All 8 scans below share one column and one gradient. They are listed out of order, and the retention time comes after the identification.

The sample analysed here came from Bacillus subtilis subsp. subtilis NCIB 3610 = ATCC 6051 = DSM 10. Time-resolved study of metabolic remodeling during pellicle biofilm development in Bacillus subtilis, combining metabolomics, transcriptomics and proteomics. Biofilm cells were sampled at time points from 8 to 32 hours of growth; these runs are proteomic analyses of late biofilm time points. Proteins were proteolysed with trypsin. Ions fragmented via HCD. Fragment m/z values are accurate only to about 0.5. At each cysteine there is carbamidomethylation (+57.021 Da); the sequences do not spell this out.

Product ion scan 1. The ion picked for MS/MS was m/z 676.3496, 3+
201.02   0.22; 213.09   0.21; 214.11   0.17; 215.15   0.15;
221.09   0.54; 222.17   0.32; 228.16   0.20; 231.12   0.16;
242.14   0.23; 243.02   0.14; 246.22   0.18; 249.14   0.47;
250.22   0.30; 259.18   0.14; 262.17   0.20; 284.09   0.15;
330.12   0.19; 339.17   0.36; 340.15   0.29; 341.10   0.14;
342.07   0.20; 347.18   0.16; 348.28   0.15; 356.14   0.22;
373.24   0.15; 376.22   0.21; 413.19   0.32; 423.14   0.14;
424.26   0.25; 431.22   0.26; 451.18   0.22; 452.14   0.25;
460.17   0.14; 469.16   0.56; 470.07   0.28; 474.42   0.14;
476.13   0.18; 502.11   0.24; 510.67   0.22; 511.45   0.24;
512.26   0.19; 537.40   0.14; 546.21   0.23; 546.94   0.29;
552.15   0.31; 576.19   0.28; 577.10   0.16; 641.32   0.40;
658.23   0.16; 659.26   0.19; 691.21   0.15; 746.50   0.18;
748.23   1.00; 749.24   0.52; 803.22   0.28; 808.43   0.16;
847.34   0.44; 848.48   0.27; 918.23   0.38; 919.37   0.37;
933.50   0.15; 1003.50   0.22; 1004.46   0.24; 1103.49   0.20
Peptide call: QLNIPLEETAAVGDSLNDK
How sure: very high, 99%
Ions assigned: 242.14 b2 | 262.17 y2 | 356.14 b3 | 376.22 y3 | 424.26 y8^2 | 452.14 b4-17 | 469.16 b4 | 510.67 b9-18^2 | 546.21 y11^2 or b10-18^2 | 576.19 y5 | 691.21 y6 | 748.23 y7 | 749.24 y7 13C | 808.43 b7 | 847.34 y8 | 848.48 y8 13C | 918.23 y9
Eluted at 47.8 min

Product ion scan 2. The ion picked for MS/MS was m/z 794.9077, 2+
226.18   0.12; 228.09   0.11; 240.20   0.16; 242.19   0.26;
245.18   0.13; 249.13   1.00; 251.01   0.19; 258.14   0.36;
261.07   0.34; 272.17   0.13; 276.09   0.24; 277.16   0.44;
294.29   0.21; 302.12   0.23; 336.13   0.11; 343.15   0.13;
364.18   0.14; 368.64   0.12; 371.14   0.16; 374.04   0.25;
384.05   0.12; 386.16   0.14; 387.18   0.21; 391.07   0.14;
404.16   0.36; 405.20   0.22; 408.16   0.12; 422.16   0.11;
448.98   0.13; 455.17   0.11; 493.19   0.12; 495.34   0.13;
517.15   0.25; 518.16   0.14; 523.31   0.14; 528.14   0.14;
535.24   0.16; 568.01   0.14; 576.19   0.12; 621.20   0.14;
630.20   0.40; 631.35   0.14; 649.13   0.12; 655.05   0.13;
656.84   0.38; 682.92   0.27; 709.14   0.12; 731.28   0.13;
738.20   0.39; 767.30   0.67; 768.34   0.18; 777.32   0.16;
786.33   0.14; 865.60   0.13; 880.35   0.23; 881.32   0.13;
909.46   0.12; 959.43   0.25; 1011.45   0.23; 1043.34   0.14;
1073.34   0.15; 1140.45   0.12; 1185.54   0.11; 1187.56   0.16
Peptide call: LYGDEMLHLLQEK
How sure: very high, 99%
Ions assigned: 249.13 a2 | 276.09 y2 | 277.16 b2 | 404.16 y3 | 448.98 b4 | 517.15 y4 | 630.20 y5 | 631.35 y5 13C | 656.84 y11^2 | 709.14 b6 | 738.20 y12^2 | 767.30 y6 | 768.34 y6 13C | 880.35 y7 | 881.32 y7 13C | 959.43 b8 | 1011.45 y8 | 1140.45 y9 | 1185.54 b10
Eluted at 48.7 min

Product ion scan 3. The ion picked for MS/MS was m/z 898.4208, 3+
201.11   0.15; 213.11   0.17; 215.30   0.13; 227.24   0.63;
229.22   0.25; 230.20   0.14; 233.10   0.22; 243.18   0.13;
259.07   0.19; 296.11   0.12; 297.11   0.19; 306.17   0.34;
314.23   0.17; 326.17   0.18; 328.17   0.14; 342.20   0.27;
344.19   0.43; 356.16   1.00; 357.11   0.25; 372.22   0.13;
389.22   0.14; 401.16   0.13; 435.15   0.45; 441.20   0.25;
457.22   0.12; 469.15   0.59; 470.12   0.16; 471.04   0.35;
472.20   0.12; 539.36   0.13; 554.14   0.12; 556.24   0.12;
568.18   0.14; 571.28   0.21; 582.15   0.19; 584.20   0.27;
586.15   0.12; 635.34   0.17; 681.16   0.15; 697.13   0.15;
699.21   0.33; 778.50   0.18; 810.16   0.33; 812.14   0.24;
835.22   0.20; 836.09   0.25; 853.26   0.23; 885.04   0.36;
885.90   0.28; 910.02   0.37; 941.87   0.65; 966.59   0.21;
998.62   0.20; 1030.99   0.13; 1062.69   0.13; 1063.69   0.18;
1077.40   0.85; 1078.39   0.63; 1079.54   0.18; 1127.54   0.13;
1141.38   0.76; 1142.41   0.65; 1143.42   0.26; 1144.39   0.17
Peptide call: LDDPEEIIVNTQGKPM[+15.9949]SPYDEMR
How sure: very high, 98%
Ions assigned: 201.11 a2 | 229.22 b2 | 306.17 y2 | 326.17 b3-18 | 344.19 b3 | 435.15 y3 | 441.20 b4 | 571.28 y9^2 | 635.34 y10^2 | 681.16 b6-18 | 699.21 b6 | 778.50 y13^2 | 810.16 y6 | 812.14 b7 | 835.22 y14^2 | 885.04 y15^2 | 941.87 y16^2 | 1062.69 y18^2 | 1063.69 b19-18^2 | 1141.38 y9 | 1142.41 y9 13C
Eluted at 42.4 min

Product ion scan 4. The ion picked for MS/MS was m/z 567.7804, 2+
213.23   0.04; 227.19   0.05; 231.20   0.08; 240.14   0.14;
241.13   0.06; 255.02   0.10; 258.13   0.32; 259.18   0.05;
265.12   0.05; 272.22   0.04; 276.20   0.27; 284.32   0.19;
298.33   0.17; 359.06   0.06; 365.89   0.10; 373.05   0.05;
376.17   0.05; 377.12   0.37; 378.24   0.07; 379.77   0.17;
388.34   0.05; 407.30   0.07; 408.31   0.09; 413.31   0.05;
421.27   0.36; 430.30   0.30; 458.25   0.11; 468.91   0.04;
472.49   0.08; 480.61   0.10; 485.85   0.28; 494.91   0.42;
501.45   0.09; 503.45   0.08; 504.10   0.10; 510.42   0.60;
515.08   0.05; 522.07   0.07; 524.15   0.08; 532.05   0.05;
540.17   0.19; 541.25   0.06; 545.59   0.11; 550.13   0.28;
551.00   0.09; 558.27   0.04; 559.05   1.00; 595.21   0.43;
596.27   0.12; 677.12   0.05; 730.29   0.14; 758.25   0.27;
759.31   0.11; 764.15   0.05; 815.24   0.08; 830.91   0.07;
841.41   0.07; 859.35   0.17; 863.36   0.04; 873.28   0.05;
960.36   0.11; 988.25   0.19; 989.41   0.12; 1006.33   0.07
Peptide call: DRVSHYTEK
How sure: very high, 99%
Ions assigned: 255.02 b2-17 | 276.20 y2 | 359.06 y3-18 | 377.12 y3 | 378.24 y3 13C | 379.77 b6^2 | 430.30 b7^2 | 458.25 b4 | 494.91 b8^2 | 510.42 y8^2 | 540.17 y4 | 541.25 y4 13C | 559.05 p-18^2 | 595.21 b5 | 596.27 b5 13C | 730.29 a6 | 758.25 b6 | 759.31 b6 13C | 841.41 b7-18 | 859.35 b7 | 863.36 y7 | 960.36 a8 | 988.25 b8 | 989.41 b8 13C
Eluted at 14.7 min

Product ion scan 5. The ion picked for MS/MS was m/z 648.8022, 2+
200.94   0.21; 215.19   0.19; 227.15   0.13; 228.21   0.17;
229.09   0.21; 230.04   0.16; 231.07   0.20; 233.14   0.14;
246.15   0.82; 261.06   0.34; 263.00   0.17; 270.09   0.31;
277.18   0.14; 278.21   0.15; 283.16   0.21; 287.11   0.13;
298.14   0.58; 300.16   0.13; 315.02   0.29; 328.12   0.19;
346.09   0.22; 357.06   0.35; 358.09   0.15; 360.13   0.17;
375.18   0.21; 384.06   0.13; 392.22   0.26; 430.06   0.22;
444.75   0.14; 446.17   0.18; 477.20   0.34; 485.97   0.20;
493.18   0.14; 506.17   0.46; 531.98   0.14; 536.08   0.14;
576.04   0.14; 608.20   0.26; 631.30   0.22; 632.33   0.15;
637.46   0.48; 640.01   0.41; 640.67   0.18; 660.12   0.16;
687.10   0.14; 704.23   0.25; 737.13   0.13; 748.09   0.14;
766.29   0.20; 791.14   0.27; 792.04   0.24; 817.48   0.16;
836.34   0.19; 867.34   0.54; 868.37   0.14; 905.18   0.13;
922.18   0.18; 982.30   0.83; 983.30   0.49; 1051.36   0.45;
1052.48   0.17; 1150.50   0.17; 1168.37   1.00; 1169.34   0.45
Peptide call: KWDTEMMEVK
How sure: very high, 99%
Ions assigned: 229.09 y2-17 | 246.15 y2 | 287.11 a2 | 298.14 b2-17 | 315.02 b2 | 375.18 y3 | 430.06 b3 | 506.17 y4 | 640.01 p-18^2 | 660.12 b5 | 766.29 y6 | 791.14 b6 | 867.34 y7 | 868.37 y7 13C | 905.18 b7-17 | 922.18 b7 | 982.30 y8 | 983.30 y8 13C | 1051.36 b8 | 1052.48 b8 13C | 1168.37 y9 | 1169.34 y9 13C
Eluted at 33.2 min

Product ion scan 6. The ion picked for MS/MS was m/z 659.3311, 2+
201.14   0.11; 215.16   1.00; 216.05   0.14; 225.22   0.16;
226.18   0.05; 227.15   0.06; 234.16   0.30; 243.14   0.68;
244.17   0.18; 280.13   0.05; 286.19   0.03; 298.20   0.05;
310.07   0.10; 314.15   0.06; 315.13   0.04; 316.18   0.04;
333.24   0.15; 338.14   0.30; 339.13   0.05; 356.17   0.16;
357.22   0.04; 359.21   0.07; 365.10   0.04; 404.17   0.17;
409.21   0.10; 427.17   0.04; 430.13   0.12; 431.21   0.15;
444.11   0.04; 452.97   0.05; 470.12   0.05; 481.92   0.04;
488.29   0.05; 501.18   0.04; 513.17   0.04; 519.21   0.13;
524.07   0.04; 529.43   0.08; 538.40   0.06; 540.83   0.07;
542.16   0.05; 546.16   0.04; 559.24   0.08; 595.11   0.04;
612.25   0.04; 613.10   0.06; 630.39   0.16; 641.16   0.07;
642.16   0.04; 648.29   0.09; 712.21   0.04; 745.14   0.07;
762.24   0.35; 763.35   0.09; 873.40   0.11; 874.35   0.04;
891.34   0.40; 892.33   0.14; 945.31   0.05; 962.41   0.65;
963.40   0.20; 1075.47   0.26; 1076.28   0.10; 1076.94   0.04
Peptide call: ELLAENEDAVSK
How sure: very high, 99%
Ions assigned: 215.16 a2 | 225.22 b2-18 | 234.16 y2 | 243.14 b2 | 333.24 y3 | 338.14 b3-18 | 356.17 b3 | 357.22 b3 13C | 404.17 y4 | 409.21 b4-18 | 427.17 b4 | 501.18 y5-18 | 519.21 y5 | 648.29 y6 | 762.24 y7 | 763.35 y7 13C | 873.40 y8-18 | 891.34 y8 | 892.33 y8 13C | 945.31 y9-17 | 962.41 y9 | 963.40 y9 13C | 1075.47 y10 | 1076.28 y10 13C
Eluted at 28.2 min

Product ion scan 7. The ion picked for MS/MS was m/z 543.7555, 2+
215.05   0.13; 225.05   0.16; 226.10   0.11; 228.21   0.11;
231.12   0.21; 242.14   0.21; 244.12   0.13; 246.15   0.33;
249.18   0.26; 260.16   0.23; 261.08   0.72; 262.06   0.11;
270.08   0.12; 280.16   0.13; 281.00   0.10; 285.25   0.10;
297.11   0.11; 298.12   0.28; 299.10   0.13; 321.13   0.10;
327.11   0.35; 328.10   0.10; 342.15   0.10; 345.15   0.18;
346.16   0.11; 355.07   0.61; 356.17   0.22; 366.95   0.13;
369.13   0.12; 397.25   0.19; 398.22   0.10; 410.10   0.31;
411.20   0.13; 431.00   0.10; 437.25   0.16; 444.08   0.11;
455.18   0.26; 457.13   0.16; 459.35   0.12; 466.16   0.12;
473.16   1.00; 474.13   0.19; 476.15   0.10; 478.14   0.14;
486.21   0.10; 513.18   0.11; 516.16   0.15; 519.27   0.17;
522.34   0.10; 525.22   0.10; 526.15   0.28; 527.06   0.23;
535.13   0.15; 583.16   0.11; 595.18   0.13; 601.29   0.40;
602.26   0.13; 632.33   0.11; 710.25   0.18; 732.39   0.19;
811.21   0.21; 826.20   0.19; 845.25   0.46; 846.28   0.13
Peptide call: [-17.0265]-QGWMKPDGGK
How sure: very high, 98%
Ions assigned: 261.08 y3 | 327.11 a3 | 355.07 b3 | 455.18 y5-18 | 473.16 y5 | 474.13 y5 13C | 486.21 b4 | 601.29 y6 | 602.26 y6 13C | 732.39 y7 | 826.20 b7
Eluted at 28.2 min

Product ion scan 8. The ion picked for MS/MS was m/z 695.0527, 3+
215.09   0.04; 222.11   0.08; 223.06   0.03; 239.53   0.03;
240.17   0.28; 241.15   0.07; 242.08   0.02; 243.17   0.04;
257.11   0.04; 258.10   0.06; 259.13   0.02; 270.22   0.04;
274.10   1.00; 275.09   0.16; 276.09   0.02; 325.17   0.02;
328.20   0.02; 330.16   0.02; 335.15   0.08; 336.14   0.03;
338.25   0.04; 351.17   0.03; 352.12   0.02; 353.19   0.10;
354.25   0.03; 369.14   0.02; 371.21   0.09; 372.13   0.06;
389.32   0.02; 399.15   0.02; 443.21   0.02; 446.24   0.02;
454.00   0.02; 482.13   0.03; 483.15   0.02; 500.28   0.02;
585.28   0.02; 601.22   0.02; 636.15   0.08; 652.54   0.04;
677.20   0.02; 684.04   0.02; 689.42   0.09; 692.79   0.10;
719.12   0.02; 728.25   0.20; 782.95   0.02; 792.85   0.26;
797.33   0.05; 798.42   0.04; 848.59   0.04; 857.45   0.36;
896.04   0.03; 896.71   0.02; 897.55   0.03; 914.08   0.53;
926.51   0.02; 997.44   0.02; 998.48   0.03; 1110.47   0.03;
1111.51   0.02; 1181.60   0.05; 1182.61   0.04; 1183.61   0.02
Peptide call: EKLEEALTSREPVVIDVR
How sure: very high, 99%
Ions assigned: 240.17 b2-18 | 257.11 y2-17 | 258.10 b2 | 274.10 y2 | 353.19 b3-18 | 354.25 b3-18 13C | 371.21 b3 | 482.13 b4-18 | 500.28 b4 | 689.42 p-18^3 | 692.79 y12^2 or b12^2 | 728.25 y13^2 | 792.85 y14^2 | 797.33 y7 | 798.42 y7 13C | 857.45 y15^2
Eluted at 40.3 min